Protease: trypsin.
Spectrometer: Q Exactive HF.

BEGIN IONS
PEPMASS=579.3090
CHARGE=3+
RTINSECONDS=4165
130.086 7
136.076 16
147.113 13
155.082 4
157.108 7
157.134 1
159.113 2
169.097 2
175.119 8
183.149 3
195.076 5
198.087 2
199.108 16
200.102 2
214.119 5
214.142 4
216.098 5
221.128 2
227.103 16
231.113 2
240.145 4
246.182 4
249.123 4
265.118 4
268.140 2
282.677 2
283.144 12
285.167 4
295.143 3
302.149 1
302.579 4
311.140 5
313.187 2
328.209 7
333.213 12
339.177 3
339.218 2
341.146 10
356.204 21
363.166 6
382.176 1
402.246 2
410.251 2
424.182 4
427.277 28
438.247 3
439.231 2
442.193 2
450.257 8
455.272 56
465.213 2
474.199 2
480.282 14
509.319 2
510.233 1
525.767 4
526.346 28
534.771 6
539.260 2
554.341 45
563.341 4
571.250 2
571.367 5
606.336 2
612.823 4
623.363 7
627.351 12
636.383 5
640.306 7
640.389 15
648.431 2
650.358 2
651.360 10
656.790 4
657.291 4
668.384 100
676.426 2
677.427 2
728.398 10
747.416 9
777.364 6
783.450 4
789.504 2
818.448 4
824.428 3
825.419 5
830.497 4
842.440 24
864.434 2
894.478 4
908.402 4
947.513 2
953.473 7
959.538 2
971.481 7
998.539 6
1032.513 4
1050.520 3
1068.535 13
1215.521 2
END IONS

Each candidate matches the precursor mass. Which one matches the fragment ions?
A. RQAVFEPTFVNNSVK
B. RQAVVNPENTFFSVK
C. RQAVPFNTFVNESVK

(B)

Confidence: confident, 99%
Interpreted peaks:
y1-NH3 130.086
y1 147.113
internal NT-H2O 198.087
internal PE-CO 199.108
internal QA 200.102
internal VN 214.119
internal NT 216.098
internal TF-CO 221.128
internal PE 227.103
internal TF-H2O 231.113
y2 246.182
internal TF 249.123
b2-NH3 268.140
b2 285.167
internal FF 295.143
internal VVN 313.187
a3 328.209
y3 333.213
b3-NH3 339.177
internal NPE 341.146
b3 356.204
internal NTF 363.166
internal FFS 382.176
a4 427.277
b4-NH3 438.247
b8-NH3 2+ 439.231
internal PENT 442.193
b4 455.272
y4 480.282
internal NTFF 510.233
y9-H2O 2+ 525.767
a5 526.346
y9 2+ 534.771
b5 554.341
y5 627.351
a6 640.389
b6-NH3 651.360
b6 668.384
y6 728.398
y7-H2O 824.428
y7-NH3 825.419
y7 842.440
b8 894.478
y8-H2O 953.473
y8 971.481
y9-H2O 1050.520
y9 1068.535